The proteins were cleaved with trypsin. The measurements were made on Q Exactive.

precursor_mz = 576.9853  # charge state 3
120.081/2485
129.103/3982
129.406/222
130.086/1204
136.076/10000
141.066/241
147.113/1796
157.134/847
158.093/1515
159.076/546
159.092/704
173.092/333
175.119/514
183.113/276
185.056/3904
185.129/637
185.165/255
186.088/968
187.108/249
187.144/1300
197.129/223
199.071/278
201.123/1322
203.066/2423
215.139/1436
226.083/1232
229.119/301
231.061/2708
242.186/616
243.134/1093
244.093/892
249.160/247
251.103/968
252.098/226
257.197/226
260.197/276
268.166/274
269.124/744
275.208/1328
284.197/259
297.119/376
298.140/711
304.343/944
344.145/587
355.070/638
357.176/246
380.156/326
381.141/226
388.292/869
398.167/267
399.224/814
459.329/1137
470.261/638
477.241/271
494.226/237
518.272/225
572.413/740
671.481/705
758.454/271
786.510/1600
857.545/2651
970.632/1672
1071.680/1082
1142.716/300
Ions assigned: 129.103 y1-H2O | 130.086 y1-NH3 | 147.113 y1 | 203.066 a2 | 231.061 b2 | 257.197 y2-H2O | 275.208 y2 | 284.197 int VLA | 344.145 b3 | 357.176 int LEN | 388.292 y3 | 399.224 int LADV | 459.329 y4 | 572.413 y5 | 671.481 y6 | 786.510 y7 | 857.545 y8 | 970.632 y9 | 1071.680 y10 | 1142.716 y11
Hits:
1. DDLENATLADVLALKK (prob. 99%)
Mods: none | Error: +2.0 ppm | Order taken from the database: E4-N5